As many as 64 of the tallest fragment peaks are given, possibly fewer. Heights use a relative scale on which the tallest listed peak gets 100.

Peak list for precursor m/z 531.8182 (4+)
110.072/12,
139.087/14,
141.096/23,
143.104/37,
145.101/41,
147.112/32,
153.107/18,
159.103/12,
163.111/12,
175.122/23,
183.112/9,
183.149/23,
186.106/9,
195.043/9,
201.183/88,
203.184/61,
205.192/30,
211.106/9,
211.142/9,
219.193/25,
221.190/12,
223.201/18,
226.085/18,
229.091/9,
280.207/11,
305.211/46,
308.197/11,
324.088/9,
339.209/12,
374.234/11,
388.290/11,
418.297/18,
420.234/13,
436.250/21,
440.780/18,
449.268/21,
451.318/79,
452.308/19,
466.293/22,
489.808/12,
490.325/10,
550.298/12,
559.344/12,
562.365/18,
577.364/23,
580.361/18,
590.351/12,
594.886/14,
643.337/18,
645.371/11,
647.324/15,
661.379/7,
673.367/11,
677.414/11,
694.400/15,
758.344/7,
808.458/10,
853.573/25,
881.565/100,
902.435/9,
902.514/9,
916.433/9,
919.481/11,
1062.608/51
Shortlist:
* (itraq8)-SGK(itraq8)PPLQNNEK(itraq8) - very high
PTMs: an iTRAQ 8-plex tag on the N-terminus, an iTRAQ 8-plex tag on K3 and an iTRAQ 8-plex tag on K11
Calculated mass: 2123.2467 Da
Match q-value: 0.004
Organism: Homo sapiens
Precursor neutral mass: 2123.244 Da
Order not shown by the fragments: S1-G2, P5-L6
Peak labels:
305.211,intact tag
308.197,internal-PPL
449.268,b2
451.318,y1
489.808,b4 2+
550.298,internal-PPLQN
559.344,y9 3+
580.361,y2
594.886,b6 2+
694.400,y3
808.458,y4
853.573,a3
881.565,b3
919.481,y5-NH3

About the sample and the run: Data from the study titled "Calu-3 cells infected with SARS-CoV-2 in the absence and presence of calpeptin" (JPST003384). Sample source (organism): Homo sapiens. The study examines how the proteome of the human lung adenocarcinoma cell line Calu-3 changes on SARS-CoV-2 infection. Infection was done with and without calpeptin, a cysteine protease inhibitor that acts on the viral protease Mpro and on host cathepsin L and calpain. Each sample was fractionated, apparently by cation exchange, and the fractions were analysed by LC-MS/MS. Conditions of this sample: strain: Calu-3; material: cells. The enzyme used for digestion was trypsin. Instrument = TripleTOF 5600.